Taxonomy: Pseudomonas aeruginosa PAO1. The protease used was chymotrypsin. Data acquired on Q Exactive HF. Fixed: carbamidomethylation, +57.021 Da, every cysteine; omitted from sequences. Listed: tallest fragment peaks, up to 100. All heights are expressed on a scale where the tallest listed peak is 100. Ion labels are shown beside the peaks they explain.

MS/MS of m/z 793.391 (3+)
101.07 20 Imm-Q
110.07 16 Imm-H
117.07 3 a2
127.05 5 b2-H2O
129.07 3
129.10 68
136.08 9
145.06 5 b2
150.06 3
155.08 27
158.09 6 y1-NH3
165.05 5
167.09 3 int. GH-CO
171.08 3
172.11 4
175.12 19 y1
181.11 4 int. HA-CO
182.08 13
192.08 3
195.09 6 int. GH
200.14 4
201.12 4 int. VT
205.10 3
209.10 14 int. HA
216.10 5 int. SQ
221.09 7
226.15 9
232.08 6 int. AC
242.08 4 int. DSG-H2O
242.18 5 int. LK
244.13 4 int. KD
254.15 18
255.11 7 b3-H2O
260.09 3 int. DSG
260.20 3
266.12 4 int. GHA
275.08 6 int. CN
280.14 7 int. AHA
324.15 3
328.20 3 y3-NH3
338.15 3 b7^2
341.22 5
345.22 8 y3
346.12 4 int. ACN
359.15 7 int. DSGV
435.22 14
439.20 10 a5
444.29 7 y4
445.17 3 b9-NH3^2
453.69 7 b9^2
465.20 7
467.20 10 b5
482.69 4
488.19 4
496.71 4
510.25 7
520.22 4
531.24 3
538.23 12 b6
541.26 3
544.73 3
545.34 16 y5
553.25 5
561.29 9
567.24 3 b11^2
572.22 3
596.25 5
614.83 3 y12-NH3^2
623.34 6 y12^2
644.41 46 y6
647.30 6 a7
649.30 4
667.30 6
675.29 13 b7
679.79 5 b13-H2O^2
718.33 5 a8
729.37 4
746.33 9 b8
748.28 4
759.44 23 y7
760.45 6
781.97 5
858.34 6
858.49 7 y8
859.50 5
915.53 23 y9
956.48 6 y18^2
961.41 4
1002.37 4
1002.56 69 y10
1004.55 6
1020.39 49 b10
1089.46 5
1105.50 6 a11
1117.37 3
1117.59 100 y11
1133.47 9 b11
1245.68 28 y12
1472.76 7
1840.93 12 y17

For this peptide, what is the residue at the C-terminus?
Arginine (R)

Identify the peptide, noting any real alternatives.
GSQGHAHACNLKDSGVDVTVGLR
Probability correct: 0.99

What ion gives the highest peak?
The annotation at m/z 1117.59 is y11, which stands for the last 11 residues (DSGVDVTVGLR), charge 1+.

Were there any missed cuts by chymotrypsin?
The count is 2, after L11 and L22.